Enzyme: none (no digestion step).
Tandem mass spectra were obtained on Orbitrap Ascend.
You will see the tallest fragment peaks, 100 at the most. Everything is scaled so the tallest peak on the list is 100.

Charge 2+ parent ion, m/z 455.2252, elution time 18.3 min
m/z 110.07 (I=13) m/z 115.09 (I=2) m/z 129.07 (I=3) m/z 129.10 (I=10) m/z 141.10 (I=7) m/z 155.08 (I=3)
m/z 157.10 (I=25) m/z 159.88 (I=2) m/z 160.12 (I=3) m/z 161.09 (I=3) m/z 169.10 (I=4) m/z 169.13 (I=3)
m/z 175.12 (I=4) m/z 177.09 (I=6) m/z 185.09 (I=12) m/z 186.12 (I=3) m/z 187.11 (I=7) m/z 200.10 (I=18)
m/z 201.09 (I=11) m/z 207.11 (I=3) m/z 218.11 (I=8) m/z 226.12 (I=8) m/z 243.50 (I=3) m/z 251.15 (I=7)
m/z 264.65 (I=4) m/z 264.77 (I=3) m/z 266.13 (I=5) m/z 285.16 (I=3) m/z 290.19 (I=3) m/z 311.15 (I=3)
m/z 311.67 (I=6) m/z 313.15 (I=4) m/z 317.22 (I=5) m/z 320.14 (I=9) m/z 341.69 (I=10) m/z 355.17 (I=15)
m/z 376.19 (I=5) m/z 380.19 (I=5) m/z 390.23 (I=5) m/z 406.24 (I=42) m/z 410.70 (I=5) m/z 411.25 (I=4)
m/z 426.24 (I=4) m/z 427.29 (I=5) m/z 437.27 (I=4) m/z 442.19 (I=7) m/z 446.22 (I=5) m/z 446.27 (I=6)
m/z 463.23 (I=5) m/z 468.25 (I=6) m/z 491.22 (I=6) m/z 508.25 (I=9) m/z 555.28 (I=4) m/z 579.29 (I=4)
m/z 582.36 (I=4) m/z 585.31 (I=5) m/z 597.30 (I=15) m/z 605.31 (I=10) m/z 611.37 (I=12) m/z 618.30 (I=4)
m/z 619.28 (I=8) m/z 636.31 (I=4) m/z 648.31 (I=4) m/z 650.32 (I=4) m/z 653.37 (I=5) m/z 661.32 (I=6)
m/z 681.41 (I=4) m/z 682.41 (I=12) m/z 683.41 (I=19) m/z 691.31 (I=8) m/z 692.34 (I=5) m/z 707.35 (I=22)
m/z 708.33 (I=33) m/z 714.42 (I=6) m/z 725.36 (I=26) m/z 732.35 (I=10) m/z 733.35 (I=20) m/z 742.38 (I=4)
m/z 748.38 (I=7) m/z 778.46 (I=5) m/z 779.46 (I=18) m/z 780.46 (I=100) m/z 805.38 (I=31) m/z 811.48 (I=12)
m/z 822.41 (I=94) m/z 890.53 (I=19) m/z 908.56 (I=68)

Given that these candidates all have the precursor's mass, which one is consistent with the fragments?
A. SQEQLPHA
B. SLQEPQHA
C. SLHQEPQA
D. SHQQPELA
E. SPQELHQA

It's E: SPQELHQA.

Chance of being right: 0.99
Labelled peaks: {"110.07": "immonium H", "157.10": "a2", "185.09": "b2", "200.10": "y2-H2O", "201.09": "y2-NH3", "218.11": "y2", "226.12": "y4-NH3++", "313.15": "b3", "355.17": "y3", "380.19": "int(ELH)", "410.70": "b7++", "442.19": "b4", "446.22": "precursor-H2O++", "468.25": "y4", "508.25": "int(QELH)", "555.28": "b5", "579.29": "y5-H2O", "597.30": "y5", "605.31": "int(PQELH)", "692.34": "b6", "707.35": "y6-H2O", "708.33": "y6-NH3", "725.36": "y6", "805.38": "y7-NH3", "822.41": "y7"}